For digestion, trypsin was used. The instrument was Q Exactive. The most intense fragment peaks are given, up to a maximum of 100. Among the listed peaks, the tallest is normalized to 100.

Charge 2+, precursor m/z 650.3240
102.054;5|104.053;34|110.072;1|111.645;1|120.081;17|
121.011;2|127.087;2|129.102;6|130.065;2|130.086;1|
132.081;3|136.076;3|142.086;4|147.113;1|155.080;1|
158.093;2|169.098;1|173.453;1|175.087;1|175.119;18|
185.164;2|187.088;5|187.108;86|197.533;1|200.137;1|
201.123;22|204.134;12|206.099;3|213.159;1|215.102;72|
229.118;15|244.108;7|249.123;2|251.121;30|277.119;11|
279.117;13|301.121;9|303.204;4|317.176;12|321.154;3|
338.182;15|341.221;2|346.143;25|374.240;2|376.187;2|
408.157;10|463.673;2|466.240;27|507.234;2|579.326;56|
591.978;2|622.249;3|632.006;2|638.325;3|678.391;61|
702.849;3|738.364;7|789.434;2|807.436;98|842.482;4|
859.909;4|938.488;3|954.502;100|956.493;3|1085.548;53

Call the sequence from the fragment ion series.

The precursor appears at m/z 650.3240 with charge 2+; its neutral mass is 1298.633 Da.

Reading the y ions from the C-terminus, with water plus a proton (19.018) as the start:
y1 175.119: +156.101 = R
y2 338.182: +163.063 = Y
y3 466.240: +128.058 = Q
y4 579.326: +113.086 = L/I
y5 678.391: +99.065 = V
y6 807.436: +129.045 = E
y7 954.502: +147.066 = F
y8 1085.548: +131.046 = M
Difference between MH+ and the last y ion: 214.09 = a gap, perhaps D + V

Reading the b ions from the N-terminus, with a proton (1.007) as the start:
b2 215.102: +214.095 = a gap, perhaps D + V
b3 346.143: +131.041 = M
b5 622.249: +276.106 = a gap, perhaps E + F

So far the sequence reads <214.095>MFEVLQYR, with masses in place of the unread parts. Each L may be isoleucine.

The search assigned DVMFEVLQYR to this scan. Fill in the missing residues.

- DV: calculated 214.095, observed 214.095
Total: 1298.633 Da calculated, 1298.633 Da from the precursor.

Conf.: high, 99%
Ions assigned:
175.12,y1
338.18,y2
466.24,y3
579.33,y4
678.39,y5
807.44,y6
954.50,y7
1085.55,y8
215.10,b2
346.14,b3
622.25,b5
158.09,y1-NH3
321.15,y2-NH3
187.11,a2
185.16,VL-CO internal
201.12,EV-CO internal
213.16,VL internal
229.12,EV internal
249.12,FE-CO internal
251.12,MF-CO internal
277.12,FE internal
279.12,MF internal
341.22,VLQ internal
376.19,FEV internal
408.16,MFE internal
102.05,imm(E)
104.05,imm(M)
120.08,imm(F)
136.08,imm(Y)